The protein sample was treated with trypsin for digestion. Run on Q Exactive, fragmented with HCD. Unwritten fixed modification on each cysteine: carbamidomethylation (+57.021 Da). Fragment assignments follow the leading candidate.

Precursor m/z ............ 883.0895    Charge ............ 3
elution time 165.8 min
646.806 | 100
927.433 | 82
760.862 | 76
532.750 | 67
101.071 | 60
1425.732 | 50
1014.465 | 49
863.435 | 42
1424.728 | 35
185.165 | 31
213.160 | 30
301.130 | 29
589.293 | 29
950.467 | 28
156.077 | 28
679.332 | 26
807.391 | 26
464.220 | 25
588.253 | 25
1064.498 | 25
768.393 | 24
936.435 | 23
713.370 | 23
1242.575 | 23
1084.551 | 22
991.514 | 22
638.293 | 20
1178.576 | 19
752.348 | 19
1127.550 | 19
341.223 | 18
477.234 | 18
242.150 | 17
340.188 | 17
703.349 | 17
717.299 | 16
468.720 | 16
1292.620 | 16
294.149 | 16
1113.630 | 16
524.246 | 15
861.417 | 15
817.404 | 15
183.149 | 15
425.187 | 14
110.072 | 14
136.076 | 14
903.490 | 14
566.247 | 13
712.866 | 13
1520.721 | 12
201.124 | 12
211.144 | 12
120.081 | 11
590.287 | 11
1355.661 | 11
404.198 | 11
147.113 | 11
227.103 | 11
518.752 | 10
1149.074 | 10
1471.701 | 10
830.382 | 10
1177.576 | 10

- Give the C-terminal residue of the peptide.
  K (lysine).

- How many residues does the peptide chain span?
  21 amino acid residues.

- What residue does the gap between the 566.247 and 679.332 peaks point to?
  The two peaks differ by 113.085; this matches leucine or isoleucine (L/I), residue mass 113.084.

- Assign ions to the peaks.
  147.113,y1+
294.149,y2+
425.187,y3+
588.253,y4+
717.299,y5+
830.382,y6+
927.433,y7+
464.220,y7++
1014.465,y8+
1127.550,y9+
1242.575,y10+
1355.661,y11+
301.130,b2+
566.247,b4+
679.332,b5+
807.391,b6+
404.198,b6++
936.435,b7+
468.720,b7++
1064.498,b8+
532.750,b8++
1177.576,b9+
589.293,b9++
646.806,b10++
703.349,b11++
1520.721,b12+
760.862,b12++
817.404,b13++
863.435,y7-CH4SO+
950.467,y8-CH4SO+
1178.576,y10-CH4SO+
638.293,b10-NH3++
752.348,b12-NH3++
183.149,internal PL-CO
201.124,internal LS
211.144,internal PL
242.150,internal LQ
340.188,internal PLE
101.071,imm Q
110.072,imm H
136.076,imm Y

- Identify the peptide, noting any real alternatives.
  1. YHQHLQEQLDLDLSPLEYMM[Oxidation]K (95%)
2. YHQHLQEQLDLDLSPLEYM[Oxidation]MK (5%)
Too few site-determining ions to place the modification firmly.

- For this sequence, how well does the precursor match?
  We calculate m/z 883.0892, so the error is +0.3 ppm.

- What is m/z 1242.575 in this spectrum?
  What appears at m/z 1242.575 is y10+, namely the last 10 residues (DLSPLEYMMK), charge 1+.

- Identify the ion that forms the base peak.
  mz=646.806; ion=b10++; description=the first 10 residues (YHQHLQEQLD), charge 2+

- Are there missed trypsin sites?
  None.